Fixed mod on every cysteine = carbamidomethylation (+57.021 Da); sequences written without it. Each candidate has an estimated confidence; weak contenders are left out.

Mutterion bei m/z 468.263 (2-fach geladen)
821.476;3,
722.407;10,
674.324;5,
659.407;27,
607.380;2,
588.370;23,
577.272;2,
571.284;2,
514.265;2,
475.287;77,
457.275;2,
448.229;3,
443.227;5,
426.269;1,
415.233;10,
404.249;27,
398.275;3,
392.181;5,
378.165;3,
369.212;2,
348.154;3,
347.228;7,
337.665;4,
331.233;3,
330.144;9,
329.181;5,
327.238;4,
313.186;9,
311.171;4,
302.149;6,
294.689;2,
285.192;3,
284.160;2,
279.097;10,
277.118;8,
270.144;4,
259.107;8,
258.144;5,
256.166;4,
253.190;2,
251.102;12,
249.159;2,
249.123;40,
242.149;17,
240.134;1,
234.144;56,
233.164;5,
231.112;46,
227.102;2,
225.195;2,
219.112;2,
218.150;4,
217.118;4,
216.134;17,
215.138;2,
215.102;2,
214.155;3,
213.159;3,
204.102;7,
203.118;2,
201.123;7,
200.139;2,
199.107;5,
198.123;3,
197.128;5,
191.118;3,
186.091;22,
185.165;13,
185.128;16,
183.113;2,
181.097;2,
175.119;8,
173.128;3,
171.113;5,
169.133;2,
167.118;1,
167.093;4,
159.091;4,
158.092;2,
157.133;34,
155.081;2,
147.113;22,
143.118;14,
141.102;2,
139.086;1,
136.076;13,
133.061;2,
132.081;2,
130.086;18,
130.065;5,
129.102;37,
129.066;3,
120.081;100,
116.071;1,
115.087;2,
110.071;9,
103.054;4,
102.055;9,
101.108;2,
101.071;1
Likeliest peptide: EFAIAGISK (0.99)
Elemental formula: C43H70N10O13
Monoisotopic mass: 934.5124 Da
Matched intensity: 68%
Organism: Brugia malayi
Order not shown by the fragments: E1-F2
Fragment annotation: 120.081 = Imm-F, 475.287 = y5, 234.144 = y2, 249.123 = a2, 129.102 = y1-H2O, 157.133 = internal AI-CO, 659.407 = y7, 404.249 = y4, 588.370 = y6, 147.113 = y1, 130.086 = y1-NH3, 216.134 = y2-H2O, 242.149 = internal IAG, 185.128 = internal AI, 143.118 = internal GI-CO, 102.055 = a1, 313.186 = internal AIAG, 330.144 = b3-H2O, 259.107 = b2-H2O, 277.118 = b2, 201.123 = internal IS, 347.228 = y3, 258.144 = internal GIS, 171.113 = internal GI, 443.227 = b4-H2O, 329.181 = internal AGIS, 256.166 = internal AIA, 217.118 = y2-NH3, 348.154 = b3, 129.066 = internal AG, 191.118 = internal FA-CO, 173.128 = internal IS-CO, 514.265 = b5-H2O, 457.275 = y5-H2O, 101.108 = Imm-K, 183.113 = internal IS-H2O, 219.112 = internal FA, 294.689 = y6^2+, 571.284 = b6-H2O, 240.134 = internal GIS-H2O, 101.071 = internal AG-CO
Another precursor seems to contribute: IVDYLIAK, 2+, precursor 467.78. Ions: 213.159 = b2, 218.150 = y2, 331.233 = y3, 607.380 = y5, 722.407 = y6, 821.476 = y7

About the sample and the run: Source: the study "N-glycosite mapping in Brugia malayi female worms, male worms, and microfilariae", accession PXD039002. The sample material stems from Brugia malayi. Recorded for this sample: material: microfilariae; time: microfilariae; treatment: PNGase F deglycosylation in 18O water; extract: total tryptic peptides (no enrichment). Digest: trypsin. Fragment spectra were generated by HCD and measured on Q Exactive.